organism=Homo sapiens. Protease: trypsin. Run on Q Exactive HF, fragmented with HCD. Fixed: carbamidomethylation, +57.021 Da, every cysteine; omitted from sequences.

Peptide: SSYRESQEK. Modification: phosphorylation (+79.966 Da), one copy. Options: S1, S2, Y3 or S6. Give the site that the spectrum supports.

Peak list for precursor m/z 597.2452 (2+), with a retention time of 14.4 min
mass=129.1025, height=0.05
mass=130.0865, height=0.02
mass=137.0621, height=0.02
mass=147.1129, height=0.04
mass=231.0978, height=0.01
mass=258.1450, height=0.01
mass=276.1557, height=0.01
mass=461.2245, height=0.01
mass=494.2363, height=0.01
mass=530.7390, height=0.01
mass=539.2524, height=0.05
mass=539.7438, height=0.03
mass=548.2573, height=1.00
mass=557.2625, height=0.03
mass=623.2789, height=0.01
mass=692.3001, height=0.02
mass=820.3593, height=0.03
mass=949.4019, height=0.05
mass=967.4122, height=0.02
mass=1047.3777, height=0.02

The modification is placed on S6, which gives SSYRES[Phospho]QEK. A fit to b4 at 494.2363 and b5 at 623.2789 is obtained with S6 and not with Y3. The fragment evidence, b4 at 494.2363 and b5 at 623.2789, agrees with S6 but not with S2. S6, not S1, is consistent with b4 at 494.2363 and b5 at 623.2789.

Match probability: 99%
Explained peaks: y1-H2O at 129.10; y1-NH3 at 130.09; y1 at 147.11; y2-H2O at 258.15; y2 at 276.16; y7-H3PO4^2+ at 461.22; b4 at 494.24; precursor-H3PO4^2+ at 548.26; b5 at 623.28; b6-H3PO4 at 692.30; b7-H3PO4 at 820.36; b8-H3PO4 at 949.40; b8 at 1047.38